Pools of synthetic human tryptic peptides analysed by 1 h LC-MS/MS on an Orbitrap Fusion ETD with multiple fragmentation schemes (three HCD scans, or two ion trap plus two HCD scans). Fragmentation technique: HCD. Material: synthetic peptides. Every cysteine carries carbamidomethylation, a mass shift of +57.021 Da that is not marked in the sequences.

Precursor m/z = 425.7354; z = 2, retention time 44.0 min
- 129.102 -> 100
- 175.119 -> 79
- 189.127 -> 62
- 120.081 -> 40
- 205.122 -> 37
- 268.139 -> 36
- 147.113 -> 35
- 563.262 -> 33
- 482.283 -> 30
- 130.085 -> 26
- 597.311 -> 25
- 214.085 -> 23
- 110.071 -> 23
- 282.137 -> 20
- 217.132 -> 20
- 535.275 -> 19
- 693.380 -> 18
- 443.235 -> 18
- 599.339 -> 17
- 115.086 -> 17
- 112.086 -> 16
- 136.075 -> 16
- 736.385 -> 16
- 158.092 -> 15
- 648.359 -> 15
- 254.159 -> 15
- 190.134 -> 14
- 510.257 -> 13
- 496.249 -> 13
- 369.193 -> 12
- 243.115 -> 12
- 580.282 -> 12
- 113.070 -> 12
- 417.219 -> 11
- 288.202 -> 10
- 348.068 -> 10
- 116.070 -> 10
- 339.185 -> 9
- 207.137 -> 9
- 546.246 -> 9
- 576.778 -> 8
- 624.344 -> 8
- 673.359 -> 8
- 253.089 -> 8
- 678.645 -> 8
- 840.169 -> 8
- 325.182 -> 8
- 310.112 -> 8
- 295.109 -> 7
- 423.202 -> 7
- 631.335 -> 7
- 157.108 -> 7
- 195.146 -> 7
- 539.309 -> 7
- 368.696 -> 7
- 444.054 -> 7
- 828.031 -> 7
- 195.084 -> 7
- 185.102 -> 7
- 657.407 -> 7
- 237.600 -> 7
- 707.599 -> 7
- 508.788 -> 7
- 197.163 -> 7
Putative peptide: PRDGHLR - fair, 80%
Neutral mass: 849.456 Da
Matched peaks: 175.12 y1+; 288.20 y2+; 482.28 y4+; 597.31 y5+; 254.16 b2+; 369.19 b3+; 563.26 b5+; 282.14 b5++; 157.11 y1-H2O+; 158.09 y1-NH3+; 580.28 y5-NH3+; 736.39 y6-NH3+; 368.70 y6-NH3++; 546.25 b5-NH3+; 535.28 a5+; 417.22 parent-NH3++; 310.11 int DGH; 110.07 imm H; 112.09 imm R-NH3